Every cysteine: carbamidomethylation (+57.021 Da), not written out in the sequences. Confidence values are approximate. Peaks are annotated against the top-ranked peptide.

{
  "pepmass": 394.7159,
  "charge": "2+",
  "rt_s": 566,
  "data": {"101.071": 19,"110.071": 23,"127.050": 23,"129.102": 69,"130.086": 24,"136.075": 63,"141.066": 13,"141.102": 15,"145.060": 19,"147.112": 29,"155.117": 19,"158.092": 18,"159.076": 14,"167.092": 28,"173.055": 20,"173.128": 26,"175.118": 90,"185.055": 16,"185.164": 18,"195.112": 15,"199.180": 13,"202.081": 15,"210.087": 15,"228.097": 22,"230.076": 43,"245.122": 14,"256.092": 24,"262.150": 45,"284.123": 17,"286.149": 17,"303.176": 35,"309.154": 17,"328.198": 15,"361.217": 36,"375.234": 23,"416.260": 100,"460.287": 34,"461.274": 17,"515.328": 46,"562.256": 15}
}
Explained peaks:
175.12	y1
303.18	y2
416.26	y3
515.33	y4
173.06	b2
158.09	y1-NH3
286.15	y2-NH3
328.20	y6-H2O^2
256.09	b3-H2O
145.06	a2
101.07	imm. Q
Suggested sequence: DGTVIQR
Reliability: confident, 98%
Other candidates: none in contention
Share of listed intensity explained: 36%
Cleavages seen: 5 of 6
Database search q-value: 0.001
Measured neutral mass: 787.417 Da

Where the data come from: Proteolytic enzyme: trypsin. Run on Q Exactive HF, fragmented with HCD.